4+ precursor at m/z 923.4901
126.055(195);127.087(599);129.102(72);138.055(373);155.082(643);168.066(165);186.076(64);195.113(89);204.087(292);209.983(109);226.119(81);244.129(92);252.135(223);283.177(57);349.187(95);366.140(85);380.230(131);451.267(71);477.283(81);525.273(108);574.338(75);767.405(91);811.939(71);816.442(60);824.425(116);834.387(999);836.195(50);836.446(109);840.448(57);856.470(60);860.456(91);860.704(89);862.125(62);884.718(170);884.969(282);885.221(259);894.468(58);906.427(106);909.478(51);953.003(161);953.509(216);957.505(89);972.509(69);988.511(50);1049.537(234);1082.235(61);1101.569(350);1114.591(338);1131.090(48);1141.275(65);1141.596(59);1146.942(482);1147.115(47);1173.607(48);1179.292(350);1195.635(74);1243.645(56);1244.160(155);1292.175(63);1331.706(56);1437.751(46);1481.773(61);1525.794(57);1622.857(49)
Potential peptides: {"GPPPPPGKPQGPPPQGGNKPQGPPPPGKPQGPPPQGGSK isolated at M+1": "strong, 90%"}
Chemical formula: C166H257N49O47; Calculated mass: 3688.9226 Da; Explained intensity: 55%; Cleavages seen: 15 of 38; Taxon: Homo sapiens; Precursor neutral mass: 3689.931 Da (M+1 peak); Order not shown by the fragments: G1-P2, P6-K8, P9-P12, P14-Q15, G16-K19, P20-Q21, P26-K28, P29-Q30, P32-K39
Peak labels: 127.087 a2, 129.102 y1-H2O, 155.082 b2, 195.113 int PP, 226.119 int PQ, 252.135 b3, 283.177 int PGK, 349.187 b4, 380.230 int PPGK, 477.283 int PPPGK, 525.273 y11 2+, 574.338 int PPPPGK, 767.405 y8, 811.939 y17 2+, 824.425 y9, 840.448 y18 2+, 860.456 y36 4+, 860.704 y36 4+ isotope, 884.718 y37 4+, 884.969 b19-NH3 2+, 953.003 y20 2+, 953.509 y20 2+ isotope, 1049.537 y11, 1082.235 y34 3+, 1114.591 y35 3+, 1131.090 y24 2+, 1146.942 y36 3+, 1179.292 y37 3+, 1243.645 y26 2+, 1292.175 y27 2+, 1331.706 y14, 1481.773 y31 2+, 1622.857 y17

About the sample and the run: Species sampled: Homo sapiens. Sample conditions: material: stimulated saliva; extract: LysC and trypsin digest; method: nano-LC C18 reversed phase, Q Exactive HF, top12 DDA HCD. The method of fragmentation was HCD.